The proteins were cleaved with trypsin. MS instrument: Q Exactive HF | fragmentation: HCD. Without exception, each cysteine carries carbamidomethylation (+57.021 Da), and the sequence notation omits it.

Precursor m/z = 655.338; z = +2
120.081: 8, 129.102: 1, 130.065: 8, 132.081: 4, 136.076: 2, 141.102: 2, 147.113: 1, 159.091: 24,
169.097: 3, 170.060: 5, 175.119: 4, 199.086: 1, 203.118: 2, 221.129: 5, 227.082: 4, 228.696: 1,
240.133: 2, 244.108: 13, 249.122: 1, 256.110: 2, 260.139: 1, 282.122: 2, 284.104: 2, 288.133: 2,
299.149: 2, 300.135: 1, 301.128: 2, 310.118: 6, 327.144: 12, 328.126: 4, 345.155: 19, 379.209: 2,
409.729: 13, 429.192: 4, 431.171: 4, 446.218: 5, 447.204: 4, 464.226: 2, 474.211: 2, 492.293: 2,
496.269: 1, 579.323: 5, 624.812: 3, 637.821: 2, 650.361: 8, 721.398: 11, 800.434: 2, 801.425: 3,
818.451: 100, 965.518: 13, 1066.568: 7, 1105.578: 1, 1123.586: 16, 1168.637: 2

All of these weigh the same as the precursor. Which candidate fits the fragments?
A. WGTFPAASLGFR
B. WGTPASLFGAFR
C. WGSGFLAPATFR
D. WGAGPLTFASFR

A fits best.

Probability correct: 0.99
Peak assignments: 818.451 -> y8 | 159.091 -> W immonium | 345.155 -> b3 | 1123.586 -> y11 | 244.108 -> b2 | 965.518 -> y9 | 409.729 -> y8(2+) | 327.144 -> b3-H2O | 721.398 -> y7 | 120.081 -> F immonium | 650.361 -> y6 | 1066.568 -> y10 | 579.323 -> y5 | 221.129 -> TF-CO internal | 175.119 -> y1 | 169.097 -> PA internal | 801.425 -> y8-NH3 | 492.293 -> y4 | 800.434 -> y8-H2O | 240.133 -> PAA internal | 141.102 -> PA-CO internal | 474.211 -> b4-H2O | 379.209 -> y3 | 1105.578 -> y11-H2O | 249.122 -> TF internal